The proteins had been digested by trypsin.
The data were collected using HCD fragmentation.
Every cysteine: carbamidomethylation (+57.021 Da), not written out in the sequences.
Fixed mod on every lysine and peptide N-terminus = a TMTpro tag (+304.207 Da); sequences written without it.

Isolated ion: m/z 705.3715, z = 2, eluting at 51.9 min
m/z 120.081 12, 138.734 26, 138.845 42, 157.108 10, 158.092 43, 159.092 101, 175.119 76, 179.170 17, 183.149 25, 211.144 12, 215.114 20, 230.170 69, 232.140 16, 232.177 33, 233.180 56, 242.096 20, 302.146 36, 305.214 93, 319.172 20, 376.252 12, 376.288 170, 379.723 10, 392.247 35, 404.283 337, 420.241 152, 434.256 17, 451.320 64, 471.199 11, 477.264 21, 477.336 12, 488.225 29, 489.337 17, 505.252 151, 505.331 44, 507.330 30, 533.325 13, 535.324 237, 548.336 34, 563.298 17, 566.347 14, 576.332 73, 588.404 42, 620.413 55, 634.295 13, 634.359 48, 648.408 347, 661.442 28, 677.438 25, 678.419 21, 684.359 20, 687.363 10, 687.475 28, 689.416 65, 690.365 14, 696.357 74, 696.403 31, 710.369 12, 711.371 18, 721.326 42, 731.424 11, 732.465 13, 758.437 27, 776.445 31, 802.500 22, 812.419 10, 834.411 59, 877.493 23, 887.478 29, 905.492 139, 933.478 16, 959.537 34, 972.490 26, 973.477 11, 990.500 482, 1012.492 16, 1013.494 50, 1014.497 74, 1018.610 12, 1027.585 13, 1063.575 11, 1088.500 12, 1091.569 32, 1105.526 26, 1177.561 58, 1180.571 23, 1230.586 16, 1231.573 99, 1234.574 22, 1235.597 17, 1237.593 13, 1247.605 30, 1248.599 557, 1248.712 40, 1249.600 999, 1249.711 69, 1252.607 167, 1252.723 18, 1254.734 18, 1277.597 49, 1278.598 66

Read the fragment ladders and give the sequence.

Neutral mass 1408.728 Da (precursor m/z 705.3715, 2+).

y series from the C-terminal end, starting value H2O + H+ (19.018):
y1 175.119: +156.101 = R
y2 232.140: +57.021 = G
y3 319.172: +87.032 = S
y4 505.252: +186.080 = W
y5 634.295: +129.043 = E
y6 721.326: +87.031 = S
y7 834.411: +113.085 = L/I
y8 933.478: +99.067 = V
y9 990.500: +57.022 = G
Spacing between the final y ion and MH+: 419.24 = D with the terminal +304.21

b series from the N-terminal end, starting value H+ (1.007):
b1 420.241: +419.234 = D with the terminal +304.21
b2 477.264: +57.023 = G
b3 576.332: +99.068 = V
b4 689.416: +113.084 = L/I
b5 776.445: +87.029 = S
b6 905.492: +129.047 = E
b7 1091.569: +186.077 = W
End of the b ladder to MH+ - H2O: 300.16 = a gap that this step does not resolve

The spectrum matches DGVLSEWSGR, whose calculated mass is 1408.727 Da. Telling L from I takes more than these masses.

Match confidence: 0.99
Annotated peaks:
990.500	y9+
420.241	b1+
505.252	y4+
905.492	b6+
159.092	Imm-W
305.214	tag ion
175.119	y1+
576.332	b3+
689.416	b4+
834.411	y7+
158.092	y1-NH3+
721.326	y6+
302.146	y3-NH3+
392.247	a1+
548.336	a3+
1091.569	b7+
776.445	b5+
488.225	y4-NH3+
887.478	b6-H2O+
758.437	b5-H2O+
972.490	y9-H2O+
877.493	a6+
477.264	b2+
215.114	y2-NH3+
319.172	y3+
933.478	y8+
232.140	y2+
634.295	y5+
973.477	y9-NH3+
1063.575	a7+
157.108	y1-H2O+